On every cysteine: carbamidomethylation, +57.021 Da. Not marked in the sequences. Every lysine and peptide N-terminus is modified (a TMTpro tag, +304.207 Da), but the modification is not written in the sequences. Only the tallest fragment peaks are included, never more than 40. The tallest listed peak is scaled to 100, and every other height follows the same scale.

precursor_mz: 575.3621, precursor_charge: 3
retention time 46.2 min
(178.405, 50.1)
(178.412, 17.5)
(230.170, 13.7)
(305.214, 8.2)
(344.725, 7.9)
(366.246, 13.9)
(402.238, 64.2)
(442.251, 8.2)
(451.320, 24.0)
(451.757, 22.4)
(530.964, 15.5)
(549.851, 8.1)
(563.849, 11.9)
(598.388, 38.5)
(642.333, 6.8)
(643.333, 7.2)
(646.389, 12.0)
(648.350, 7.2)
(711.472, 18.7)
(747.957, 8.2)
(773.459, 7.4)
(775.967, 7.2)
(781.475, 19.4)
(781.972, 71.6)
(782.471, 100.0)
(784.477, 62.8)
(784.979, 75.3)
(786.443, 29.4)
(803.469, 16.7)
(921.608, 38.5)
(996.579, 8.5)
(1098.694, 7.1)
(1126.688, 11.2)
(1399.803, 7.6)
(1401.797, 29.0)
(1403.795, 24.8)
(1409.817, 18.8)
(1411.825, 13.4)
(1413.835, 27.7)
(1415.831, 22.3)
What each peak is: 451.320 (y1 +K); 598.388 (y2 +F); 711.472 (y3 +I); 921.608 (y5 +PL); 344.725 (b4++); 803.469 (b5 +D); 402.238 (b5++); 1126.688 (b8 +PLI); 563.849 (b8++); 786.443 (b5-NH3); 442.251 (b6-NH3++); 996.579 (b7-NH3); 1098.694 (a8); 305.214 (tag ion)
Suggested sequence: GGLRDPLIFK
Reliability: high
Mods: only the fixed ones; Elemental formula: C68[13C]14H136N16[15N]4O19; Theoretical neutral mass: 1723.0642 Da; Bonds covered: 5 of 9; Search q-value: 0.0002; Protein: Lysine-specific demethylase 2A (KDM2A, Q9Y2K7); Species: Homo sapiens; Precursor neutral mass: 1723.064 Da

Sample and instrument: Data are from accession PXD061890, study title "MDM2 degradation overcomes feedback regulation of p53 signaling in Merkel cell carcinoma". The sample under study is from Homo sapiens. Protease for the digest: trypsin. Data were collected with HCD fragmentation on Orbitrap Fusion Lumos.